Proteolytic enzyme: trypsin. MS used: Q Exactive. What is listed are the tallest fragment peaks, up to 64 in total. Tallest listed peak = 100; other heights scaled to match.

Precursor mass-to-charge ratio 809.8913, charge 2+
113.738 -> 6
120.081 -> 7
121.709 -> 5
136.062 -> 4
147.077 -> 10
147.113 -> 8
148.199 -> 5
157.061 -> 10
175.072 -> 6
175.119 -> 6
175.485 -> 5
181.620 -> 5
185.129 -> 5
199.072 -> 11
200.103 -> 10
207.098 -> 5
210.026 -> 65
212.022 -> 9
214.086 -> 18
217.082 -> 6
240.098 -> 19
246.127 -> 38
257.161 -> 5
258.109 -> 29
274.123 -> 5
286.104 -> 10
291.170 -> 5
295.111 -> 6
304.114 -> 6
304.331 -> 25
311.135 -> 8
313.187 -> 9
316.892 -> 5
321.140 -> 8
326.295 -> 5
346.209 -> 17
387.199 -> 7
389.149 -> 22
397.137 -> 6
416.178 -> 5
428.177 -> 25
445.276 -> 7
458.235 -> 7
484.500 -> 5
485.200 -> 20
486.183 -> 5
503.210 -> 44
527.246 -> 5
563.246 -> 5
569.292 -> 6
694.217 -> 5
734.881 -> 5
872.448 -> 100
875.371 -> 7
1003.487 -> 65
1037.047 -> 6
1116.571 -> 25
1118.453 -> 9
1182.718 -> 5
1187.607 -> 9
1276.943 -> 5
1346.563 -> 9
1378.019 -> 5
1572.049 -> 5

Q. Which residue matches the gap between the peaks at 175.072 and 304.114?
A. The residue mass of glutamate (E) is 129.043, which matches the gap of 129.042.

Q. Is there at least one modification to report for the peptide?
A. None.

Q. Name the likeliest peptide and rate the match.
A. SSEQAIMPSNEVAQK (confidence 99%)

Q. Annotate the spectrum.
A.
147.077,a2
147.113,y1
157.061,b2-H2O
175.072,b2
185.129,internal AI
199.072,internal SE-H2O
200.103,internal QA
217.082,internal SE
240.098,internal EQ-H2O
257.161,y2-H2O
258.109,internal EQ
286.104,b3-H2O
304.114,b3
313.187,internal QAI
346.209,y3
416.178,internal SEQA
428.177,internal PSNE
445.276,y4
485.200,b5-H2O
486.183,b5-NH3
503.210,b5
527.246,internal PSNEV
872.448,y8
1003.487,y9
1116.571,y10
1187.607,y11

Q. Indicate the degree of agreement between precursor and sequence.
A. Calculated m/z: 809.8907; error: +0.7 ppm.

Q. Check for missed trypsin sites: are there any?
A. No.

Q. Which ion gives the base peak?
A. m/z 872.448 is assigned as y8, that is, the last 8 residues (PSNEVAQK), charge 1+.